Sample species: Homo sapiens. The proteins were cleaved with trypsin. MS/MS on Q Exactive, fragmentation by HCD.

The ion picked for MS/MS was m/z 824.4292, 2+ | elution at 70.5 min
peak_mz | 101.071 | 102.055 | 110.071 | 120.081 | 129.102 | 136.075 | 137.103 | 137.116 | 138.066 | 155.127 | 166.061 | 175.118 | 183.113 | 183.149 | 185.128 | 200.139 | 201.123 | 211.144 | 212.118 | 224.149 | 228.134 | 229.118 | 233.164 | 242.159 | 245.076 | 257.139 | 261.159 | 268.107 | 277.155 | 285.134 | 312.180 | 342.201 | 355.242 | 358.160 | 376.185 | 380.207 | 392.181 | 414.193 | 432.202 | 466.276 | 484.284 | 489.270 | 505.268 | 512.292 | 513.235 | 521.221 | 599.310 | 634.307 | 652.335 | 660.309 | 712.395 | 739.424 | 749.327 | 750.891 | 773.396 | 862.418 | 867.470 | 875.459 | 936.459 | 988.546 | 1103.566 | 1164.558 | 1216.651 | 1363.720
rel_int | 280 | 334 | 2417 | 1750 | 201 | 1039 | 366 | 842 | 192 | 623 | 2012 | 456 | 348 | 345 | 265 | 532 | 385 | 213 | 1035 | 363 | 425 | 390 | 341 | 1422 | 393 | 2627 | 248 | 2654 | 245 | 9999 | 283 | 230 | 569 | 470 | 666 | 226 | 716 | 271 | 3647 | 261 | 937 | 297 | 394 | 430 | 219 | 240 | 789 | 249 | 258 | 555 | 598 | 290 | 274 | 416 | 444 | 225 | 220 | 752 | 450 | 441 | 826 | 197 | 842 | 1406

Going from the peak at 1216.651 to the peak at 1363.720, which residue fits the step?
A residue mass of 147.068, that of phenylalanine (F), matches the observed gap of 147.069.

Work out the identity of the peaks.
155.127  y1
242.159  y2
355.242  y3
484.284  y4
599.310  y5
712.395  y6
875.459  y7
988.546  y8
1103.566  y9
1216.651  y10
1363.720  y11
750.891  y12^2+
285.134  b2
432.202  b3
660.309  b5
773.396  b6
936.459  b7
137.116  y1-H2O
224.149  y2-H2O
466.276  y4-H2O
414.193  b3-H2O
257.139  a2
183.113  int(LS-H2O)
201.123  int(LS)
229.118  int(ID)
233.164  int(FI-CO)
245.076  int(DE)
261.159  int(FI)
277.155  int(IY)
342.201  int(IDI)
358.160  int(LDE)
376.185  int(FID)
392.181  int(DIY)
489.270  int(FIDI)
505.268  int(IDIY)
521.221  int(YLDE)
102.055  imm(E)
110.071  imm(H)
120.081  imm(F)
136.075  imm(Y)

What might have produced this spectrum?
{"FHFIDIYLDELSK[+8.0142]": "99%"}

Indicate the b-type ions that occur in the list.
b2, b3, b5, b6 and b7.